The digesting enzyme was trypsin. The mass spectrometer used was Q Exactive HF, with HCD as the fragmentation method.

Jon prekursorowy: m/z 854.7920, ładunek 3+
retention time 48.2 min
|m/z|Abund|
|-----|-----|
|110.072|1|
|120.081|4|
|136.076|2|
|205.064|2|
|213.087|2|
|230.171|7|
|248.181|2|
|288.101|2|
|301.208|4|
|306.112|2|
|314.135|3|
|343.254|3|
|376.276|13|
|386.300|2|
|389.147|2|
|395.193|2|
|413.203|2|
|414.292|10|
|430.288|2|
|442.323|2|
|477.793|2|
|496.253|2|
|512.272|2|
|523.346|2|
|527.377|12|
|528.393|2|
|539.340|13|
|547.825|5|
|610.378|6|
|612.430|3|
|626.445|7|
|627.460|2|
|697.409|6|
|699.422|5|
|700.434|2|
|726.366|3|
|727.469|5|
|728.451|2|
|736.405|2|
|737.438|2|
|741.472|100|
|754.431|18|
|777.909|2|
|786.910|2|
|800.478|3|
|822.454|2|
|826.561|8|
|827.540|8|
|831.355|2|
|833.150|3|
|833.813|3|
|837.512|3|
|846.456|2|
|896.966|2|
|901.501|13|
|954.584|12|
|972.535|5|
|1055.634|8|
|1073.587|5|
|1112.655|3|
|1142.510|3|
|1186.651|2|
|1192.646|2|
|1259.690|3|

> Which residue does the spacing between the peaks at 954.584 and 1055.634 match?
Delta = 101.050; match: threonine (T) (residue mass 101.048).

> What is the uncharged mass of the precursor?
2561.354 Da; that is (m/z − 1.00728) times 3.

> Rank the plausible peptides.
  (tmt)-IVGLDQVTGM(ox)TETAFGSAYK(tmt) 0.99

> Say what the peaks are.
{"120.081": "F immonium", "136.076": "Y immonium", "230.171": "cleaved tag", "288.101": "internal-TGM(ox)-H2O", "306.112": "internal-TGM(ox)", "343.254": "b1", "376.276": "y1", "442.323": "b2", "539.340": "y2", "610.378": "y3", "612.430": "b4", "697.409": "y4", "754.431": "y5", "837.512": "b6-H2O", "901.501": "y6", "954.584": "b7", "972.535": "y7", "1055.634": "b8", "1073.587": "y8", "1112.655": "b9", "1259.690": "b10"}

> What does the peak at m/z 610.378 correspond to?
The peak at m/z 610.378 comes from y3, that is, the last 3 residues (AYK), charge 1+.